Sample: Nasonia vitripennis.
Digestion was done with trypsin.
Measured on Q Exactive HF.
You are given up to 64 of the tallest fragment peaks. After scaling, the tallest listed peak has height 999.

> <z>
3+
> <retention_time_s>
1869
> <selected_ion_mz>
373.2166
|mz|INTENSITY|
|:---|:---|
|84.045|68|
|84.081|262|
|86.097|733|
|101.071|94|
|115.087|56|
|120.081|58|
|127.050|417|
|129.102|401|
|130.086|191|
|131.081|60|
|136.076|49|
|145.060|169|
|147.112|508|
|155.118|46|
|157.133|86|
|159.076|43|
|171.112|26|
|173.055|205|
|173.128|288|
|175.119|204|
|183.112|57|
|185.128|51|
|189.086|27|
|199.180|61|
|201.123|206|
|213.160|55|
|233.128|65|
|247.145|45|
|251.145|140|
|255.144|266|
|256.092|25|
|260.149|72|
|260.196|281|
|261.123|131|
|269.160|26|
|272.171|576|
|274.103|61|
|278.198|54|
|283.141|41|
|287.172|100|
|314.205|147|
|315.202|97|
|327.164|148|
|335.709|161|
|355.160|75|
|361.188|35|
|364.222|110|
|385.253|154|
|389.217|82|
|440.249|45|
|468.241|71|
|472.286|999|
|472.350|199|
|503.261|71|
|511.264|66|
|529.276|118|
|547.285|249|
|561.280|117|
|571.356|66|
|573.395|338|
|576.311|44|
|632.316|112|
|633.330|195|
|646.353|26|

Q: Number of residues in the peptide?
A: Peptide length = 10 residues.

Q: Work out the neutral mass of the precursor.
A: 1116.628 Da. Working: subtract the proton mass 1.00728 from the m/z, then multiply by 3.

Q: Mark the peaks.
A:
- 175.12: y(1) +R
- 272.17: y(2) +P
- 385.25: y(3) +L
- 472.29: y(4) +S
- 571.36: y(5) +V
- 159.08: b(2) +GT
- 287.17: b(3) +K
- 547.29: b(5) +PY
- 646.35: b(6) +V
- 255.14: y(2)-NH3
- 269.16: b(3)-H2O
- 529.28: b(5)-H2O
- 131.08: a(2)
- 389.22: int. KPY
- 84.08: immonium K-NH3
- 86.10: immonium L/I
- 136.08: immonium Y

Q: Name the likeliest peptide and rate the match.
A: GTKPYVSLPR
How sure: 99%

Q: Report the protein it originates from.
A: 40S ribosomal protein S4 (100115802, A0A7M7G1B5), residues 231 to 240.

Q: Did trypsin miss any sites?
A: Zero.

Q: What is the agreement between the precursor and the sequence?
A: theoretical_mz=373.2170; error=-1.0 ppm.